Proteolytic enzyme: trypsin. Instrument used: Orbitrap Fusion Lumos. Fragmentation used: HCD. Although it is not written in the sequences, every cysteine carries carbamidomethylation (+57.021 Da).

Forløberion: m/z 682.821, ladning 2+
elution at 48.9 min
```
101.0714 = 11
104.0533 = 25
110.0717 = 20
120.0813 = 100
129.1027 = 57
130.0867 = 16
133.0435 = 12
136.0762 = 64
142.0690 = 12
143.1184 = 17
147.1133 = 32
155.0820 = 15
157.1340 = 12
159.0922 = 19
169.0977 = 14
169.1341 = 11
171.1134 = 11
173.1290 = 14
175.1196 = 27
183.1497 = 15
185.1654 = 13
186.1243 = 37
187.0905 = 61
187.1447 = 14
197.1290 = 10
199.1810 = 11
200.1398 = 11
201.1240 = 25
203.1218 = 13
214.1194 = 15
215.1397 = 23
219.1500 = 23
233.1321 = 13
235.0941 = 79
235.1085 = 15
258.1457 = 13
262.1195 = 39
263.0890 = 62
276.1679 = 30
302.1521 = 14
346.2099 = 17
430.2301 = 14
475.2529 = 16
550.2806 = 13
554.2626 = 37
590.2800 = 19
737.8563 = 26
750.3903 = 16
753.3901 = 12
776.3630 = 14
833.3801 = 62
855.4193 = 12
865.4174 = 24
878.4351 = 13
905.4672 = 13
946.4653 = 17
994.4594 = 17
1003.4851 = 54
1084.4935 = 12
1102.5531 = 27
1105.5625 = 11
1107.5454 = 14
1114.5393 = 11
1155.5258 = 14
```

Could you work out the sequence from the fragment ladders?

The precursor is at m/z 682.821, its charge is 2+, and its neutral mass is 1363.627 Da.

With water plus a proton (19.018) as the starting point, the y ladder from the C-terminus reads:
y1 147.1133: +128.0955 = K
y3 346.2099: +199.0966 = maybe A + Q; order not shown
y4 475.2529: +129.0430 = E
y5 590.2800: +115.0271 = D
y6 776.3630: +186.0830 = W
y7 833.3801: +57.0171 = G
y8 946.4653: +113.0852 = L/I
y9 1003.4851: +57.0198 = G
y10 1102.5531: +99.0680 = V
From: last y ion; to: whole peptide (MH+); difference: 262.08 = maybe D + F, or D + M(+15.99), or M + M; order not shown

From these steps alone: (262.08 Da)VGLGWDE(199.0966 Da)K. Read L as L or I.

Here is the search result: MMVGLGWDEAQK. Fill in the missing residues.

Gap 262.08 -> MM (262.081)
Gap 199.0966 -> AQ (199.096)
Calculated mass 1363.626 Da; observed 1363.627 Da.

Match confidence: 0.99
Peak labels: 101.0714 [immonium Q], 104.0533 [immonium M], 129.1027 [y(1)-H2O], 130.0867 [y(1)-NH3], 147.1133 [y(1)], 159.0922 [immonium W], 235.0941 [a(2)], 258.1457 [y(2)-NH3], 263.0890 [b(2)], 346.2099 [y(3)], 475.2529 [y(4)], 590.2800 [y(5)], 776.3630 [y(6)], 833.3801 [y(7)], 946.4653 [y(8)], 1003.4851 [y(9)], 1102.5531 [y(10)]